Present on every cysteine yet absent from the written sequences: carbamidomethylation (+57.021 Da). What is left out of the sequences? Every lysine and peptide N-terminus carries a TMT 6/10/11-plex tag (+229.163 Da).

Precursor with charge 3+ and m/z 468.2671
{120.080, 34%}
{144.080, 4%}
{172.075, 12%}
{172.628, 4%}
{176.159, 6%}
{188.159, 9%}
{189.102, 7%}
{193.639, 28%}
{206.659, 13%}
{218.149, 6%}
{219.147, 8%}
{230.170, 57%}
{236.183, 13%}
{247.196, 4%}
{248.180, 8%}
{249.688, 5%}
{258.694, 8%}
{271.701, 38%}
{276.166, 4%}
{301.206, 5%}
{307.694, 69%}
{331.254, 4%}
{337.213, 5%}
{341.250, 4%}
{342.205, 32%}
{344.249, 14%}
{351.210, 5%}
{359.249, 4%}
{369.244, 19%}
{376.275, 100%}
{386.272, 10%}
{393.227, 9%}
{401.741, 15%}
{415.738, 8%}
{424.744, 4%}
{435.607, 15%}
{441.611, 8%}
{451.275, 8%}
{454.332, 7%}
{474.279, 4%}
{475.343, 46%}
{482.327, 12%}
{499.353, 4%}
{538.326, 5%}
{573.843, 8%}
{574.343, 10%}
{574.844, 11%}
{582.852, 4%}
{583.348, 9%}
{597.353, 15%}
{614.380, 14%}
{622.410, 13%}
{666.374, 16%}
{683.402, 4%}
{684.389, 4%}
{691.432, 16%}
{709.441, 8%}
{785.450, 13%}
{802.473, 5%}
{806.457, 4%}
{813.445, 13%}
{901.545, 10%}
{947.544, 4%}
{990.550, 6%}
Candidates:
1. RIDS(+79.97)FVK (prob. 99%)
PTMs: phosphorylation on S4
Elemental formula: C55[13C]8H106N13[15N]2O18P
Precursor error: +0.6 ppm
Bond coverage: 6 of 6
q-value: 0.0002
Protein: Inactive rhomboid protein 1 (RHBDF1, Q96CC6)
Measured neutral mass: 1401.779 Da
Order taken from the database: none
Identified fragments: 120.080 (imm(F)); 193.639 (b1++); 230.170 (whole tag); 307.694 (b3++); 342.205 (b4-H3PO4++); 359.249 (y1-NH3); 376.275 (y1); 386.272 (b1); 415.738 (b5-H3PO4++); 435.607 (p-H3PO4+++); 475.343 (y2); 482.327 (b2-NH3); 499.353 (b2); 597.353 (b3-NH3); 614.380 (b3); 622.410 (y3); 683.402 (b4-H3PO4); 691.432 (y4-H3PO4); 806.457 (y5-H3PO4)

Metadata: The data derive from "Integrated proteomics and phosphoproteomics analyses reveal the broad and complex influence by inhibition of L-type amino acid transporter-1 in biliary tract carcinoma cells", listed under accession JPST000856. Sample origin: Homo sapiens. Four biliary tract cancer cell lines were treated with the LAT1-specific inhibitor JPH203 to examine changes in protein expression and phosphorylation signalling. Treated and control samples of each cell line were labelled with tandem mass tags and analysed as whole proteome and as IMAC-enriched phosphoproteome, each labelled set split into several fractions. Experimental condition: strain: KKU-213; material: biliary tract cancer cells; extract: IMAC phosphopeptide enrichment. The protease here was trypsin. Mass spectrometer used: Q Exactive.